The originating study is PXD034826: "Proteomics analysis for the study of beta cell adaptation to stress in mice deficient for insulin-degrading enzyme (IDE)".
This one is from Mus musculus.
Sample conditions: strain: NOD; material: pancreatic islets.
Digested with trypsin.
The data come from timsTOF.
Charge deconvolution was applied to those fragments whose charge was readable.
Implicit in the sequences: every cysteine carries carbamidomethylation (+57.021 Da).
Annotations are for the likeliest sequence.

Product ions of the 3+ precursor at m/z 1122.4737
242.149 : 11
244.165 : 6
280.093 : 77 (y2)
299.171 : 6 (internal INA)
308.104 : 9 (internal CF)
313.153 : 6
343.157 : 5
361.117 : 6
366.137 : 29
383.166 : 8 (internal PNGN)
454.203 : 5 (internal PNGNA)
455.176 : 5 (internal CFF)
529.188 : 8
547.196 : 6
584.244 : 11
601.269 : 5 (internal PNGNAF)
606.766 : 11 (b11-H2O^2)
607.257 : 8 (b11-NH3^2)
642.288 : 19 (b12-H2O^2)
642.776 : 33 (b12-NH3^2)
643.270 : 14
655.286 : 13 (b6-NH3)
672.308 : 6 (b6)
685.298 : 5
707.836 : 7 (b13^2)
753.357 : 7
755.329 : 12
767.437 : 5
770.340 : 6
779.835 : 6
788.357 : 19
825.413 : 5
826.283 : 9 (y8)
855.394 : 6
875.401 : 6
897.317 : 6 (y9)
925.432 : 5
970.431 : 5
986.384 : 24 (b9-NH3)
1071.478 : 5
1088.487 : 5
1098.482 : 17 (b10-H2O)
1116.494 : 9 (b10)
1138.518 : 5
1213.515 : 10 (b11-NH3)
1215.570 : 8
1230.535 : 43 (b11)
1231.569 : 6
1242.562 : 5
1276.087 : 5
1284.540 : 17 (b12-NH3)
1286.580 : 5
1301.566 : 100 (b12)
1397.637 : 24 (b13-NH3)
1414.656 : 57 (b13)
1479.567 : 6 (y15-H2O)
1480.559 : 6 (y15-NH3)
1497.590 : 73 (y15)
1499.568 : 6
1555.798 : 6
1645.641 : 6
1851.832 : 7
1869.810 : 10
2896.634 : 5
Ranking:
- QTFTGHESDINAICFFPNGNAFATGSDDATC - highly likely
Chemical formula: C143H205N39O52S2 | Theoretical neutral mass: 3364.4037 Da | Precursor error: -1.3 ppm | Bond coverage: 9 of 30 | Protein: Guanine nucleotide-binding protein G(I)/G(S)/G(T) subunit beta-1 (Gnb1, P62874) | Protein's organism: Mus musculus | Termini: one end was not made by the enzyme | Residues whose order the peaks leave open: Q1-H6, E7-I10, C14-F16, P17-F22, T24-A29, T30-C31